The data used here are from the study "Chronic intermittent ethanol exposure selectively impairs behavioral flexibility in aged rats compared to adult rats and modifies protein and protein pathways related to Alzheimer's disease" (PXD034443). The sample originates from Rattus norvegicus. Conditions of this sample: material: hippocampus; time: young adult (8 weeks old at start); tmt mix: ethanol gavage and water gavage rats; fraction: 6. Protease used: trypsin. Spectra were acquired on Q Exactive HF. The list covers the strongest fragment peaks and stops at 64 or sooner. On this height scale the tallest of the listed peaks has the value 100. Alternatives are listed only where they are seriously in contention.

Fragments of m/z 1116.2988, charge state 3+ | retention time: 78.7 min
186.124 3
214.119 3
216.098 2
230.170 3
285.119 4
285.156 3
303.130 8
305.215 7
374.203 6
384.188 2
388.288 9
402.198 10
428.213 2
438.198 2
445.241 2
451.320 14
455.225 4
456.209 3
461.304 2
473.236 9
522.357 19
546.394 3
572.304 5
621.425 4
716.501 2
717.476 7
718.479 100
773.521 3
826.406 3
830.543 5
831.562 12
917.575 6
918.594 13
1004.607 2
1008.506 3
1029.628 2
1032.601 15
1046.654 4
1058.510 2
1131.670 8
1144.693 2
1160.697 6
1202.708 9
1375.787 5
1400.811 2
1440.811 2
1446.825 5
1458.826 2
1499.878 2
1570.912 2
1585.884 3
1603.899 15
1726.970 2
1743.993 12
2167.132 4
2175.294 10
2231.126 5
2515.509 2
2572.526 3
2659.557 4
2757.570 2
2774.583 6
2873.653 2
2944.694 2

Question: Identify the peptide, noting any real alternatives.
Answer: STNVAVDSGGGLLK[TMTpro]PTVASQNQSLPVAK[TMTpro] 99%

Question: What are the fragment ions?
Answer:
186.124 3 internal-NV-CO
214.119 3 internal-NV
216.098 2 internal-TN
230.170 3 unassigned
285.119 4 b3-H2O
285.156 3 internal-NVA
303.130 8 b3
305.215 7 tag ion
374.203 6 a4
384.188 2 b4-H2O
388.288 9 unassigned
402.198 10 b4
428.213 2 unassigned
438.198 2 unassigned
445.241 2 a5
451.320 14 y1
455.225 4 b5-H2O
456.209 3 b5-NH3
461.304 2 unassigned
473.236 9 b5
522.357 19 y2
546.394 3 internal-LK[TMTpro]
572.304 5 b6
621.425 4 y3
716.501 2 internal-GLLK[TMTpro]
717.476 7 unassigned
718.479 100 y4
773.521 3 unassigned
826.406 3 unassigned
830.543 5 unassigned
831.562 12 y5
917.575 6 unassigned
918.594 13 y6
1004.607 2 unassigned
1008.506 3 unassigned
1029.628 2 y7-NH3
1032.601 15 unassigned
1046.654 4 y7
1058.510 2 b12
1131.670 8 unassigned
1144.693 2 unassigned
1160.697 6 y8
1202.708 9 unassigned
1375.787 5 y10
1400.811 2 unassigned
1440.811 2 unassigned
1446.825 5 y11
1458.826 2 unassigned
1499.878 2 unassigned
1570.912 2 y26-H2O++
1585.884 3 b14-H2O
1603.899 15 b14
1726.970 2 y14-NH3
1743.993 12 y14
2167.132 4 unassigned
2175.294 10 unassigned
2231.126 5 unassigned
2515.509 2 unassigned
2572.526 3 unassigned
2659.557 4 unassigned
2757.570 2 y22-H2O
2774.583 6 unassigned
2873.653 2 unassigned
2944.694 2 unassigned

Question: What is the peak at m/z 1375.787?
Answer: It is y10 at m/z 1375.787: the last 10 residues (SQNQSLPVAK), charge 1+.

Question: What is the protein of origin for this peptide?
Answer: Phosphatidylinositol-binding clathrin assembly protein (Picalm, O55012), residues 490 to 517.

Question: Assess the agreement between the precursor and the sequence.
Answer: The computed m/z is 1116.2990; the error is therefore -0.2 ppm.